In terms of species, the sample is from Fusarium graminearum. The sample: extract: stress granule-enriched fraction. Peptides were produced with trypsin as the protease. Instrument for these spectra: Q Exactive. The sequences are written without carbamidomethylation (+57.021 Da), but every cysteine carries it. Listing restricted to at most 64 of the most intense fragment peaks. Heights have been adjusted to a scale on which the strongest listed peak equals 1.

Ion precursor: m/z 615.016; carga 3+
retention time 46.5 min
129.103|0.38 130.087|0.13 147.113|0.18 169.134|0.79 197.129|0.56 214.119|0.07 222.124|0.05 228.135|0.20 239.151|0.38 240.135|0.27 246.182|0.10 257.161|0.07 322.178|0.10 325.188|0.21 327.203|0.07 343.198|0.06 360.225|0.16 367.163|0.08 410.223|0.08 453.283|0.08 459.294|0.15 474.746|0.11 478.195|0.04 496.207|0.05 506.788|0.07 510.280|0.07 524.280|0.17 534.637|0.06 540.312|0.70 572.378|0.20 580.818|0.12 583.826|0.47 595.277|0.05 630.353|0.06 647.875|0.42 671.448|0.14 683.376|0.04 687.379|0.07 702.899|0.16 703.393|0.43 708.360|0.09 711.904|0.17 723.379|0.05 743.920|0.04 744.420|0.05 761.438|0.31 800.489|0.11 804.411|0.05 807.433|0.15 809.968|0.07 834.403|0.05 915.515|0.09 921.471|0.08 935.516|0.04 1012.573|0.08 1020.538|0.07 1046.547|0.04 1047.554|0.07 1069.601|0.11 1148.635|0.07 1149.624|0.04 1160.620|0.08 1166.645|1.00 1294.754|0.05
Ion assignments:
1166.645 y11
540.312 y15^3
197.129 a2
583.826 y11^2
703.393 y13-17^2
647.875 y12^2
129.103 y1-18
761.438 y14^2
325.188 internal PVQ
228.135 internal VQ
572.378 y5
147.113 y1
711.904 y13^2
702.899 y13-18^2
360.225 y3
459.294 y4
671.448 y6
130.087 y1-17
1069.601 y10
800.489 y7
246.182 y2
322.178 b3
915.515 y8
453.283 internal PVQK
367.163 internal PGPD
1012.573 y9
214.119 internal VN
257.161 internal QK
506.788 y9^2
1148.635 y11-18
327.203 internal LVN
809.968 y15^2
343.198 y3-17
496.207 internal PGPDE
595.277 internal PGPDEV
1149.624 y11-17
Best match: [Gln->pyro-Glu]-QIPVQKPGPDEVLVNVK
Estimated probability: 99%
Mods: cyclisation to pyroglutamate on the N-terminus
Formula: C84H139N21O25
Taxon: Gibberella zeae
Neutral mass: 1842.026 Da